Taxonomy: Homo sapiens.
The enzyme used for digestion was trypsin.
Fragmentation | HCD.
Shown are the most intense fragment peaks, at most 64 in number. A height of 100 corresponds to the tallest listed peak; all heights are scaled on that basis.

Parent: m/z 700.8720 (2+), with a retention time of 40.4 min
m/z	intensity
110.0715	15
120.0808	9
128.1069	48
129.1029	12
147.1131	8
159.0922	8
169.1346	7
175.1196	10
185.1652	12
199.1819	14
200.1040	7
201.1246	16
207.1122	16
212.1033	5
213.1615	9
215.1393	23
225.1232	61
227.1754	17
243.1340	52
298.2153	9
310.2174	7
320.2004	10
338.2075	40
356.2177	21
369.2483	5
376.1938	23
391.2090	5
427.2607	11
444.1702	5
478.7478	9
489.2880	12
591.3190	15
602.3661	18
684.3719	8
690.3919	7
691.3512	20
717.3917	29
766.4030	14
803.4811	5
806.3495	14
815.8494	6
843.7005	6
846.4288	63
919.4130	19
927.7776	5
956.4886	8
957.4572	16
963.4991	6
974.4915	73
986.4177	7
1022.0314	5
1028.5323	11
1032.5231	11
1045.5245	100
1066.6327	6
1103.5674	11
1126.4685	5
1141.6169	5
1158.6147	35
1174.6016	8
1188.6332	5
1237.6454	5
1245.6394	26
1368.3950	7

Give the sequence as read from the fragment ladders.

From precursor m/z 700.8720 and charge 2+, the neutral mass comes to 1399.729 Da.

y-ion ladder, read starting at the C-terminus, from H2O plus a proton (19.018):
y1 175.1196: +156.1018 = R
y3 376.1938: +201.0742 = a gap consistent with N + S
y5 602.3661: +226.1723 = a mass that would fit L/I + L/I
y6 717.3917: +115.0256 = D
y7 846.4288: +129.0371 = E
y8 974.4915: +128.0627 = Q
y9 1045.5245: +71.0330 = A
y10 1158.6147: +113.0902 = L/I
y11 1245.6394: +87.0247 = S
The gap from the last y ion to the whole peptide (MH+) is 155.10, which corresponds to L/I with the terminal +42.01

The b ladder begins at 1.007 (a proton) and is read from the N-terminus:
b2 243.1340: +242.1267 = a gap consistent with E + L/I, or K + N
b3 356.2177: +113.0837 = L/I
b4 427.2607: +71.0430 = A

Result: [+42.0106]-LSLAQED<gap 226.1723><gap 201.0742>R, incomplete where a mass is shown. Mass does not tell L from I, so L stands for either.

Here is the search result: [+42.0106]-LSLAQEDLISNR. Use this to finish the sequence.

The gap of 226.1723 is LI, calculated 226.168.
The gap of 201.0742 is SN, calculated 201.075.
Whole peptide: calculated 1399.731 Da, measured 1399.729.

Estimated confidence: high, 99%
Assigned peaks: 128.1069 a1, 175.1196 y1, 199.1819 internal LI-28, 200.1040 internal AQ, 201.1246 internal SL, 215.1393 a2, 225.1232 b2-18, 227.1754 internal LI, 243.1340 b2, 338.2075 b3-18, 356.2177 b3, 376.1938 y3, 427.2607 b4, 444.1702 internal AQED, 478.7478 y8-18^2, 602.3661 y5, 717.3917 y6, 846.4288 y7, 956.4886 y8-18, 957.4572 y8-17, 974.4915 y8, 1045.5245 y9, 1158.6147 y10, 1245.6394 y11